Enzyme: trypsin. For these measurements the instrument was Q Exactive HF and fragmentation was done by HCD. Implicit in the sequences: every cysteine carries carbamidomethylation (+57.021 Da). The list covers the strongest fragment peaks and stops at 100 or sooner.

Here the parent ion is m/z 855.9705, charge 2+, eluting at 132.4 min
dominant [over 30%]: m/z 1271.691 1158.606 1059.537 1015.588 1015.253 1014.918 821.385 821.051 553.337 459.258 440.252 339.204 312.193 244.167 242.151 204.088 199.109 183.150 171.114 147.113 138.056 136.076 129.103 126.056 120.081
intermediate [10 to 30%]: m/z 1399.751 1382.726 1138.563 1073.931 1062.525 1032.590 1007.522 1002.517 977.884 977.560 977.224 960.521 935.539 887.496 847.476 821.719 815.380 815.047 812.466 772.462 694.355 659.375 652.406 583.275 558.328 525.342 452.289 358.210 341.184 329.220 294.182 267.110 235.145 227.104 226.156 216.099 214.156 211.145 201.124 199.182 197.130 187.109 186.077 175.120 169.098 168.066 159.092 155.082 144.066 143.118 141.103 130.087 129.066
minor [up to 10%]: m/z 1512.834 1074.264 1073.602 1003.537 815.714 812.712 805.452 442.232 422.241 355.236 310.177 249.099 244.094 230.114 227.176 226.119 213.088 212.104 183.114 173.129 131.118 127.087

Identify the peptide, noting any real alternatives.
TPIQIVGDDLTVTNPK
Confidence in the match: secure

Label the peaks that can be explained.
- 129.103: y1-H2O
- 130.087: y1-NH3
- 147.113: y1
- 171.114: a2
- 199.109: b2
- 226.156: y2-H2O
- 244.167: y2
- 294.182: b3-H2O
- 312.193: b3
- 339.204: internal-PIQ
- 341.184: y3-NH3
- 355.236: internal-IQI
- 358.210: y3
- 422.241: b4-H2O
- 440.252: b4
- 442.232: y4-NH3
- 452.289: internal-PIQI
- 459.258: y4
- 525.342: a5
- 553.337: b5
- 558.328: y5
- 652.406: b6
- 659.375: y6
- 772.462: y7
- 805.452: y15++
- 1002.517: y9
- 1059.537: y10
- 1158.606: y11
- 1271.691: y12
- 1382.726: y13-NH3
- 1399.751: y13
- 1512.834: y14